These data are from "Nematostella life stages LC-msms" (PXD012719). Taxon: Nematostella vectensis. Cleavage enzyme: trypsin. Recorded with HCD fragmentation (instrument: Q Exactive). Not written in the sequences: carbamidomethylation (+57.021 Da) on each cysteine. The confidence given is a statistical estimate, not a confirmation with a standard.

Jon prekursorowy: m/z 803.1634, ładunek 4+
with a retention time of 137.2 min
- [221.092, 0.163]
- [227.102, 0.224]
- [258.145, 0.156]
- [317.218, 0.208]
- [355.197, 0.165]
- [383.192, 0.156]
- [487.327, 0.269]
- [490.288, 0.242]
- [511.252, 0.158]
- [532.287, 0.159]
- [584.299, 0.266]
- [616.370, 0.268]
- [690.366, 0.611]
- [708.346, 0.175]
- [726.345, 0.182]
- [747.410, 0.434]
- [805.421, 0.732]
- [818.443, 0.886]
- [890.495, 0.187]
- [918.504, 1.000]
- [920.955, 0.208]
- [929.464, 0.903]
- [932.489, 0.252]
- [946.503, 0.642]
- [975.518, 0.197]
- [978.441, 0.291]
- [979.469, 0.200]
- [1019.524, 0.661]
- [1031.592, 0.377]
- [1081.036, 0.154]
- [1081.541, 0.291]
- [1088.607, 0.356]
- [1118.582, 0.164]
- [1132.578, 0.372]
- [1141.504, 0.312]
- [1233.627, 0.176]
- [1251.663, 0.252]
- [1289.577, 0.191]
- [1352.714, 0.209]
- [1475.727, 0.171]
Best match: LPHSIAEGIIGYTPEGVQNTWQAMEGLVAK
Probability: 99%
Calculated mass: 3208.6227 Da; Precursor error: +0.6 ppm; Intensity explained: 66%; Cleavages seen: 15 of 29; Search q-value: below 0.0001; Protein match: NADP-dependent oxidoreductase domain-containing protein (NEMVEDRAFT_v1g190239, A7SIT3); Location: 125-154; Taxon: Nematostella vectensis; Precursor neutral mass: 3208.624 Da
Assigned peaks: 221.092 int GY, 227.102 int PE, 317.218 y3, 383.192 int PEGV, 487.327 y5, 511.252 int PEGVQ, 616.370 y6, 747.410 y7, 805.421 b8, 818.443 y8, 918.504 b9, 920.955 y17-17^2, 929.464 y17^2, 946.503 y9, 1031.592 b10, 1081.036 y20-18^2, 1081.541 y20-18^2 iso1, 1088.607 b11, 1132.578 y10, 1233.627 y11, 1251.663 b12, 1352.714 b13, 1475.727 y13